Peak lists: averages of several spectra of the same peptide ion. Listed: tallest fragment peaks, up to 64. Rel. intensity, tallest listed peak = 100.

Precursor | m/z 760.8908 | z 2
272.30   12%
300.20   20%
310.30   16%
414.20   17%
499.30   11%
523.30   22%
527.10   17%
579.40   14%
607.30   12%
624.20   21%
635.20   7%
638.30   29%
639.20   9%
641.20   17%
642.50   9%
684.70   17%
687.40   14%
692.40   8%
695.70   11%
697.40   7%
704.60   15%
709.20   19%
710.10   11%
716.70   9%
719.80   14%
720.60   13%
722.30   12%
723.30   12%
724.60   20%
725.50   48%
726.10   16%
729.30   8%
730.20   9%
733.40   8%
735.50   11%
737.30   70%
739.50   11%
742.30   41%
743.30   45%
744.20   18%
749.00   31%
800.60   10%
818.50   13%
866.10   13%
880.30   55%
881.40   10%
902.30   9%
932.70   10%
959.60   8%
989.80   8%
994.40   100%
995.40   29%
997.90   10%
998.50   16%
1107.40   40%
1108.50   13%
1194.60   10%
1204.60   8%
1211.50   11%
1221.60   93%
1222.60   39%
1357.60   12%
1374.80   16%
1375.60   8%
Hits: {"LWNLNIEDNVYK": "confident"}
Source protein: Probable U3 small nucleolar RNA-associated protein 13 (utp13, Q9USN3)
Position in protein: 390-401
Order not fixed by the main ion series: I6-E7, N9-V10
Peak assignments:
ion	m/z
a2	272.30
b2	300.20
y2	310.30
b3	414.20
a4	499.30
y4	523.30
b4	527.10
b5-NH3	624.20
y5	638.30
y5+i	639.20
b5	641.20
y11(2+)	704.60
b6-NH3	737.30
y7	880.30
y7+i	881.40
y8	994.40
y8+i	995.40
b8	998.50
y9	1107.40
y9+i	1108.50
b10-NH3	1194.60
y10-NH3	1204.60
b10	1211.50
y10	1221.60
y10+i	1222.60
b11-NH3	1357.60
b11	1374.80

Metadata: This one is from Schizosaccharomyces pombe. Dissociation method: CID. Fragment masses are of low resolution, good to about 0.5 m/z.